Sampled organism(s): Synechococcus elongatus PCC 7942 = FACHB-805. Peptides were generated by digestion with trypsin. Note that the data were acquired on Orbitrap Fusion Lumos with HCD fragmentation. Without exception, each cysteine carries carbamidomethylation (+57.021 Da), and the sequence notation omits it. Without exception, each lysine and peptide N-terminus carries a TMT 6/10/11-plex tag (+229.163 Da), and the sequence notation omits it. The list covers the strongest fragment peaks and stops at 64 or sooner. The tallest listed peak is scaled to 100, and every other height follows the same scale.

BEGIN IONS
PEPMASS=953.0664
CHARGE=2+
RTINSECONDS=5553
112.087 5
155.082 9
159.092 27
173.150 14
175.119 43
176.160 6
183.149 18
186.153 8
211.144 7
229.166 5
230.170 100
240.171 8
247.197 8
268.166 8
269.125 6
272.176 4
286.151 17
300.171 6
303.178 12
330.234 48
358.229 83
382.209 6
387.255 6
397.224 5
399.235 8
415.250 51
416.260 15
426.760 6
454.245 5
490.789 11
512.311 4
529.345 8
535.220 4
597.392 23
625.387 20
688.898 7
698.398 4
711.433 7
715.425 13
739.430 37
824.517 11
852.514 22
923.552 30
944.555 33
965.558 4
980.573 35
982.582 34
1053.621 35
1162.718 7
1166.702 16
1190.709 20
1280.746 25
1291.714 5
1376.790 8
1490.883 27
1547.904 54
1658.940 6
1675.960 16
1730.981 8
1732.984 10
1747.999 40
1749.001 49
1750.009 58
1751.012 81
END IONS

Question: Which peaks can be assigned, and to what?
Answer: 175.119 (y1), 303.178 (y2), 416.260 (y3), 529.345 (y4), 715.425 (y5), 982.582 (y8), 1053.621 (y9), 1166.702 (y10), 1280.746 (y11), 1490.883 (y13), 1547.904 (y14), 358.229 (b1), 415.250 (b2), 625.387 (b4), 739.430 (b5), 852.514 (b6), 923.552 (b7), 980.573 (b8), 1190.709 (b10), 1376.790 (b11), 286.151 (y2-NH3), 399.235 (y3-NH3), 698.398 (y5-NH3), 965.558 (y8-NH3), 330.234 (a1), 387.255 (a2), 597.392 (a4), 711.433 (a5), 824.517 (a6), 1162.718 (a10), 944.555 (p-NH3(2+)), 155.082 (internal-GP), 183.149 (internal-PI-CO), 211.144 (internal-PI), 268.166 (internal-GPI), 272.176 (internal-IW-CO), 300.171 (internal-IW), 382.209 (internal-GPIN), 397.224 (internal-PIW), 454.245 (internal-GPIW), 112.087 (R-NH3 immonium), 159.092 (W immonium), 230.170 (whole tag)

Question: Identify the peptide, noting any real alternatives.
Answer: {"QGPINLAGPIWLLQR": "99%"}

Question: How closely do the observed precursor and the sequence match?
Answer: The mass error is -0.9 ppm, as the calculated m/z is 953.0672.

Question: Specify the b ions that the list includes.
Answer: b1, b2, b4, b5, b6, b7, b8, b10 and b11.